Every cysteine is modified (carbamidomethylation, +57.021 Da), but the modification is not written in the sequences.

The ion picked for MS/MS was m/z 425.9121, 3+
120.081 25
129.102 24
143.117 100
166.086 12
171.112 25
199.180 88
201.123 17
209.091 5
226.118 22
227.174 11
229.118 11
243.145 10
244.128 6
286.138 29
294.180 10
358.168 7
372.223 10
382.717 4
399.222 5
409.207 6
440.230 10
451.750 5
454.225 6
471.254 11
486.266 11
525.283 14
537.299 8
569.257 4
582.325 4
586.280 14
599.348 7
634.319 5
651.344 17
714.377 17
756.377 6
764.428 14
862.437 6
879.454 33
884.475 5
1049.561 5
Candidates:
- IIGIDLNKDKF	0.99
Precursor mass error: -7.0 ppm; Cleavages seen: 8 of 10; Organism: Homo sapiens; Order not shown by the fragments: G3-I4
Ions assigned: 120.081 [F immonium]; 143.117 [internal IG-28]; 166.086 [y1]; 171.112 [internal IG]; 199.180 [a2]; 201.123 [internal ID-28]; 227.174 [b2]; 229.118 [internal ID]; 243.145 [internal NK]; 244.128 [internal KD]; 286.138 [internal GID]; 294.180 [y2]; 358.168 [internal NKD]; 372.223 [internal KDK]; 382.717 [y6^2]; 399.222 [internal IGID]; 409.207 [y3]; 440.230 [y7^2]; 471.254 [internal DLNK]; 486.266 [internal NKDK]; 525.283 [y9^2]; 537.299 [y4]; 634.319 [y5-17]; 651.344 [y5]; 764.428 [y6]; 879.454 [y7]; 1049.561 [y9]

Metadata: Source organism: Homo sapiens. MS2 fragmentation method: HCD.